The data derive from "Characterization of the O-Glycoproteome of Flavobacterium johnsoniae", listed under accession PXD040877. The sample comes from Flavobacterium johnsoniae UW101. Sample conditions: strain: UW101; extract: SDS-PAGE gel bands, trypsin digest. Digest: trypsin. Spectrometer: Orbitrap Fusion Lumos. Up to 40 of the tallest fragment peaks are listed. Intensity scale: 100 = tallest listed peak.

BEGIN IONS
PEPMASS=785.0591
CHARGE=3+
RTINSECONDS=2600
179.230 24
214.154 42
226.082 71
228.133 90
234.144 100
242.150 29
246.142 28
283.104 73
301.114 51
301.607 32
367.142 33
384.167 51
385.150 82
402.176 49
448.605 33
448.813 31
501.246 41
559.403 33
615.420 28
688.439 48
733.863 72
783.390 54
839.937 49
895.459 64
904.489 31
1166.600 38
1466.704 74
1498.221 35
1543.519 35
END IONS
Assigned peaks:
internal QI-CO	214.154
b2-H2O	226.082
internal VQ	228.133
y2	234.144
internal QI	242.150
b3-H2O	283.104
b3	301.114
y6	688.439
y13++	733.863
y14++	783.390
y15++	839.937
y16-NH3++	895.459
y10	1166.600
y13	1466.704
Peptide candidates:
#1 ENGFVQIVNDADFTDKNIVSK, fairly confident, 90%
Theoretical neutral mass: 2352.1598 Da; Precursor mass error: -1.8 ppm; Matched intensity: 60%; Bonds covered: 7 of 20; Protein's organism: Flavobacterium johnsoniae; Neutral mass: 2352.155 Da; Order taken from the database: E1-G3, F4-Q6, N9-A11, D12-D15, K16-V19, S20-K21